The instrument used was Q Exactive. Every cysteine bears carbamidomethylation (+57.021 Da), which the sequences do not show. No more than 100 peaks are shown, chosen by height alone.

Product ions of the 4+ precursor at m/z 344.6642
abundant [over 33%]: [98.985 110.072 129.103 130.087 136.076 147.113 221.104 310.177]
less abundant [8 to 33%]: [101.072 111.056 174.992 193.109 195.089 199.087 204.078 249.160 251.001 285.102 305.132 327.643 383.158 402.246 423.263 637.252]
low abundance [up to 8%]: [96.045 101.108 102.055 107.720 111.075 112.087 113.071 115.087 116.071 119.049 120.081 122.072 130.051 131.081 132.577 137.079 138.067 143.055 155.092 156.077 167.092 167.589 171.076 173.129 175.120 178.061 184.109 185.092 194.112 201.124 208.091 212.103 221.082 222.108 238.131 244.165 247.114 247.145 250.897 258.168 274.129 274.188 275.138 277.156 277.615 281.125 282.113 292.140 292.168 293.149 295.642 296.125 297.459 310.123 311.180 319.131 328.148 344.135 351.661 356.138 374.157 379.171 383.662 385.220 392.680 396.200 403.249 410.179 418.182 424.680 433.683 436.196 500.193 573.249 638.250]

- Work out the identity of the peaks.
  - y1+ +K, 147.113
- y2+ +Y, 310.177
- y3+ +L, 423.263
- b2+ +HM(+15.99), 285.102
- b2++, 143.055
- b3+ +A, 356.138
- b5+ +SG, 500.193
- b6+ +H, 637.252
- b6++, 319.131
- b7++ +Q, 383.158
- b8++ +T, 433.683
- y1-H2O+, 129.103
- y1-NH3+, 130.087
- y2-H2O+, 292.168
- y2-NH3+, 293.149
- b2-CH4SO+, 221.104
- b3-CH4SO+, 292.140
- b4-CH4SO+, 379.171
- b5-CH4SO+, 436.196
- b6-CH4SO+, 573.249
- b6-H2O++, 310.123
- b7-H2O++, 374.157
- b8-H2O++, 424.680
- internal GH-CO, 167.092
- internal SL-CO, 173.129
- internal GH, 195.089
- internal SL, 201.124
- internal LY-CO, 249.160
- internal LY, 277.156
- internal SGHQ, 410.179
- imm Q, 101.072
- imm K, 101.108
- imm H, 110.072
- imm Y, 136.076
- imm H isotope, 111.075
- imm Y isotope, 137.079
- b2-CH4SO+ isotope, 222.108
- y2+ isotope, 311.180
- b7++ isotope, 383.662
- b6+ isotope, 638.250

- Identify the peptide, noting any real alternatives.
  HM(+15.99)ASGHQTSLYK
Estimated confidence: 99%
Could also be: -